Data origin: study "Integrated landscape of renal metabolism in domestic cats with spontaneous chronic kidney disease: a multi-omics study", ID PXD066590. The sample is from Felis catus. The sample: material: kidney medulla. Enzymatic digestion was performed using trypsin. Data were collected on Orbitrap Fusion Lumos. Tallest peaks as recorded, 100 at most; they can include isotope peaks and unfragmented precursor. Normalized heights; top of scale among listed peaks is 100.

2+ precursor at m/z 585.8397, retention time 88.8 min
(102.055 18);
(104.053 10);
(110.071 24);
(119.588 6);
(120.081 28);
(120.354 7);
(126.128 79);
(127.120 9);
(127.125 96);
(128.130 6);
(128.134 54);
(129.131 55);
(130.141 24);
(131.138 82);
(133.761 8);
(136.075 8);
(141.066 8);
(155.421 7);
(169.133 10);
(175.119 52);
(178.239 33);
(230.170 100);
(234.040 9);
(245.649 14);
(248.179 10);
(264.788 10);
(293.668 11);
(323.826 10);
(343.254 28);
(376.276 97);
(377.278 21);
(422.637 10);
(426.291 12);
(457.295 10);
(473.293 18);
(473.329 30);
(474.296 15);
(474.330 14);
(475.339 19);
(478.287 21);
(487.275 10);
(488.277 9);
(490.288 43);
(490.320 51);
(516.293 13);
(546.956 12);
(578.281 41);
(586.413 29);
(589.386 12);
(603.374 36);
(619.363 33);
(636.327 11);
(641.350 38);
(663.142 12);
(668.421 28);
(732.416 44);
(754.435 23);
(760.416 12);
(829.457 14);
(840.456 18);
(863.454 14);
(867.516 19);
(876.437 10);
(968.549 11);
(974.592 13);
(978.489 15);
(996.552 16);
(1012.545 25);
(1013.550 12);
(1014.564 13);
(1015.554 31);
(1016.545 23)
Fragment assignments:
m/z 175.119: y1
m/z 840.456: y6
m/z 478.287: b2
m/z 641.350: b3
m/z 754.435: b4
m/z 867.516: b5
m/z 996.552: b6
m/z 102.055: imm(E)
m/z 120.081: imm(F)
m/z 136.075: imm(Y)
m/z 230.170: cleaved tag
m/z 126.128: tag reporter
m/z 127.120: tag reporter
m/z 127.125: tag reporter
m/z 128.130: tag reporter
m/z 128.134: tag reporter
m/z 129.131: tag reporter
m/z 130.141: tag reporter
m/z 131.138: tag reporter
First choice: [TMT6plex]-TFYIIER
Estimated confidence: 95%
Monoisotopic mass: 1169.6647 Da | Intensity explained: 42% | Backbone bonds with an ion: 6 of 6 | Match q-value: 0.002 | Measured neutral mass: 1169.665 Da